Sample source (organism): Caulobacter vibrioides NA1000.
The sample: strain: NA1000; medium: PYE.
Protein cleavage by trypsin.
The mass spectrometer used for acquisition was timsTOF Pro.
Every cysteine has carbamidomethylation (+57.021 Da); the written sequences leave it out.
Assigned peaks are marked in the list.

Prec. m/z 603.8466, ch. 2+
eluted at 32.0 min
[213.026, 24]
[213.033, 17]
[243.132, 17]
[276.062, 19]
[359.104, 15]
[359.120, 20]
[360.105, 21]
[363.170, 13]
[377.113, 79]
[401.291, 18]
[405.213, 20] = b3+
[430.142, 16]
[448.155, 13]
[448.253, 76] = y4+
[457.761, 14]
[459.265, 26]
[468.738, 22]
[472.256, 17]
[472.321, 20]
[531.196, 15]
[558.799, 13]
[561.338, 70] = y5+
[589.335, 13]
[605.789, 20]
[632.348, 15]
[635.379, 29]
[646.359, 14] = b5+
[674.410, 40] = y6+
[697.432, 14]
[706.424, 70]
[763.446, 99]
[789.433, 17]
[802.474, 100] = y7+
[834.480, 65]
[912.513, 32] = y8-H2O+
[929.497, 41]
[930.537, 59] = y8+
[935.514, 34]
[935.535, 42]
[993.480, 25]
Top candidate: LYQQLLTTAR - 99%
Formula: C54H91N15O16; Bonds covered: 5 of 9; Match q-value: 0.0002; Precursor neutral mass: 1205.679 Da; Order not fixed by the main ion series: L1-Y2, T7-R10